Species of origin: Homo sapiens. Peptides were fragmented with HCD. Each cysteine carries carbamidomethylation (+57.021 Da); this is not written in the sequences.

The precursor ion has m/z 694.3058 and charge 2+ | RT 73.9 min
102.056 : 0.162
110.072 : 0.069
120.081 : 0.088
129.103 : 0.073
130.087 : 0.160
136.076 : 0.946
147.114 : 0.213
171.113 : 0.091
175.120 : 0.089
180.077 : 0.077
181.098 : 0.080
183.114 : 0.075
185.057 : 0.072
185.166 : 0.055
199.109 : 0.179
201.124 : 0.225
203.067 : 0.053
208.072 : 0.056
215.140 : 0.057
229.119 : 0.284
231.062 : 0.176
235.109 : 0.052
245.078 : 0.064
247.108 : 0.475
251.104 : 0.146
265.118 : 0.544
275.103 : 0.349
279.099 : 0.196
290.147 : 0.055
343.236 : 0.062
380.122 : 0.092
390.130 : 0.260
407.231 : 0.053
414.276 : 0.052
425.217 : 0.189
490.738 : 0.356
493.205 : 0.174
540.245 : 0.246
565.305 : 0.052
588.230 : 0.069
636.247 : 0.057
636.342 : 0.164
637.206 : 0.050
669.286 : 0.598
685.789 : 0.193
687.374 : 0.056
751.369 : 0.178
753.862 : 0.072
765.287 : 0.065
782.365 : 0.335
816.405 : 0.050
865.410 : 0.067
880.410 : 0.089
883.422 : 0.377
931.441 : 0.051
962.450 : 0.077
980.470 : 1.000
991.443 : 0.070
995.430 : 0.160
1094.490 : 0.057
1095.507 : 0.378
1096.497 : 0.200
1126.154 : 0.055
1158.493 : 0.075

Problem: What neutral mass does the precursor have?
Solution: Result 1386.597 Da; calc: (m/z − 1.00728) × 2.

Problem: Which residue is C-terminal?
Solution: Arginine [R].

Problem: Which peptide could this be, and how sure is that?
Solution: EYDPTIEDSYR (near certain, 99%)

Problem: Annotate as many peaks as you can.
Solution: 102.056 a1; 136.076 Y immonium; 171.113 internal-PT-CO; 175.120 y1; 181.098 internal-PT-H2O; 185.057 internal-DS-H2O; 199.109 internal-PT; 203.067 internal-DS; 215.140 internal-TI; 245.078 internal-ED; 251.104 internal-SY; 265.118 a2; 275.103 b2-H2O; 279.099 internal-YD; 390.130 b3-H2O; 425.217 y3; 490.738 y8 2+; 540.245 y4; 588.230 b5-H2O; 669.286 y5; 685.789 prec-NH3 2+; 782.365 y6; 865.410 y7-H2O; 883.422 y7; 962.450 y8-H2O; 980.470 y8; 1095.507 y9

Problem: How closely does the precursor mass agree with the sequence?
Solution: The m/z should be 694.3042 in theory, so the error is +2.2 ppm.